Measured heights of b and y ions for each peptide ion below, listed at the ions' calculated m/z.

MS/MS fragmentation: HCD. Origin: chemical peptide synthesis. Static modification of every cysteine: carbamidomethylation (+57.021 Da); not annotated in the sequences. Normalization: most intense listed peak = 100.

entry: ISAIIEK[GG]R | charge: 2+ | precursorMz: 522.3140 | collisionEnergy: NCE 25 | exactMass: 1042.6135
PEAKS
ion 175.119: 6.0 y1
ion 201.123: 52.0 b2
ion 272.160: 24.0 b3
ion 330.195: 4.0 y4²⁺
ion 385.245: 27.0 b4
ion 386.737: 7.0 y5²⁺
ion 417.257: 15.0 y2
ion 422.256: 26.0 y6²⁺
ion 465.772: 22.0 y7²⁺
ion 498.329: 5.0 b5
ion 546.299: 44.0 y3
ion 627.371: 2.0 b6
ion 659.383: 100.0 y4
ion 772.468: 38.0 y5
ion 843.505: 61.0 y6
ion 869.509: 2.0 b7
ion 930.537: 37.0 y7

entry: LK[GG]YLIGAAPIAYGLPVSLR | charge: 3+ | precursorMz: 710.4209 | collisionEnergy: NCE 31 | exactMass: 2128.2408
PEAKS
ion 175.119: 5.0 y1
ion 286.182: 14.0 y5²⁺
ion 288.203: 1.0 y2
ion 342.724: 3.0 y6²⁺
ion 356.229: 4.0 b2
ion 375.235: 5.0 y3
ion 401.745: 2.0 b6²⁺
ion 437.263: 10.0 b7²⁺
ion 452.766: 2.0 y8²⁺
ion 472.782: 12.0 b8²⁺
ion 474.303: 3.0 y4
ion 519.293: 5.0 b3
ion 521.308: 18.0 b9²⁺
ion 571.356: 100.0 y5
ion 577.850: 7.0 b10²⁺
ion 593.353: 35.0 y11²⁺
ion 613.369: 5.0 b11²⁺
ion 628.872: 3.0 y12²⁺
ion 632.377: 7.0 b4
ion 684.440: 18.0 y6
ion 723.411: 2.0 b13²⁺
ion 741.462: 89.0 y7
ion 745.461: 12.0 b5
ion 802.482: 11.0 b6
ion 873.519: 21.0 b7
ion 887.517: 2.0 y17²⁺
ion 904.525: 76.0 y8
ion 944.556: 76.0 b8
ion 975.562: 66.0 y9
ion 1041.609: 2.0 b9
ion 1088.646: 11.0 y10
ion 1154.693: 5.0 b10
ion 1185.699: 20.0 y11
ion 1225.730: 9.0 b11
ion 1445.815: 2.0 b13

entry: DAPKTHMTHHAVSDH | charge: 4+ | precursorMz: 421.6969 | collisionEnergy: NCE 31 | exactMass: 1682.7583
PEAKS
ion 156.077: 74.0 y1
ion 187.071: 28.0 b2
ion 271.104: 17.0 y2
ion 333.154: 60.0 y6²⁺
ion 358.136: 31.0 y3
ion 386.182: 4.0 b10³⁺
ion 391.174: 6.0 y10³⁺
ion 401.683: 14.0 y7²⁺
ion 424.856: 5.0 y11³⁺
ion 452.207: 11.0 y8²⁺
ion 457.204: 35.0 y4
ion 499.905: 100.0 y13³⁺
ion 510.240: 13.0 b9²⁺
ion 517.727: 20.0 y9²⁺
ion 528.241: 42.0 y5
ion 586.257: 23.0 y10²⁺
ion 636.781: 47.0 y11²⁺
ion 650.326: 7.0 b6
ion 665.300: 13.0 y6
ion 700.828: 12.0 y12²⁺
ion 903.407: 3.0 y8
ion 1034.447: 4.0 y9

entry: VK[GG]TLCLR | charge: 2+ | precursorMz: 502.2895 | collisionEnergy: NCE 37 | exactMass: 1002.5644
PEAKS
ion 175.119: 11.0 y1
ion 288.203: 6.0 y2
ion 342.214: 2.0 b2
ion 415.234: 3.0 b6²⁺
ion 443.261: 2.0 b3
ion 448.234: 11.0 y3
ion 452.755: 6.0 y6²⁺
ion 561.318: 22.0 y4
ion 662.365: 100.0 y5
ion 904.503: 23.0 y6